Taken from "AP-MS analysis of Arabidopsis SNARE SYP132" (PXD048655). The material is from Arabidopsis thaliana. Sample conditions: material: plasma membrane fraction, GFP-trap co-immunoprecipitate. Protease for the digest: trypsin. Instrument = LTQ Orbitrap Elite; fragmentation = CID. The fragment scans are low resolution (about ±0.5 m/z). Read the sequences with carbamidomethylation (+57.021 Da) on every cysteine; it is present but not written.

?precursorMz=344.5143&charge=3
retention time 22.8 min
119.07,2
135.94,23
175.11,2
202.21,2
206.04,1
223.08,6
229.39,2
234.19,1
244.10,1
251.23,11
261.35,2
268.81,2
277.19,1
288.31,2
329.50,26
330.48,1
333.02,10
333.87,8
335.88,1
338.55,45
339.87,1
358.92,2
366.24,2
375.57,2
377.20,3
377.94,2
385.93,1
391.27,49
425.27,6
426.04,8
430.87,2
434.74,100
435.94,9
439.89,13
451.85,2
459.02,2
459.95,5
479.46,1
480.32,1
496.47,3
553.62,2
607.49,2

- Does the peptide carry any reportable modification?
  No, none to report.

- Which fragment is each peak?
  251.23 b2 | 338.55 precursor-H2O(3+) | 366.24 b3 | 391.27 y6(2+) | 425.27 y3 | 426.04 y7-H2O(2+) | 434.74 y7(2+)

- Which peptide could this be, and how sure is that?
  YSDIQHIR
Est. probability: 0.99
Other possibilities: -

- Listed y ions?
  y3, y6 and y7.

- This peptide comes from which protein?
  Phosphoglucan phosphatase DSP4, chloroplastic (DSP4, Q9FEB5), residues 154 to 161; the same sequence is also encoded elsewhere (other genes: 2).

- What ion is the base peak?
  m/z 434.74 is assigned as y7(2+), that is, the last 7 residues (SDIQHIR), charge 2+.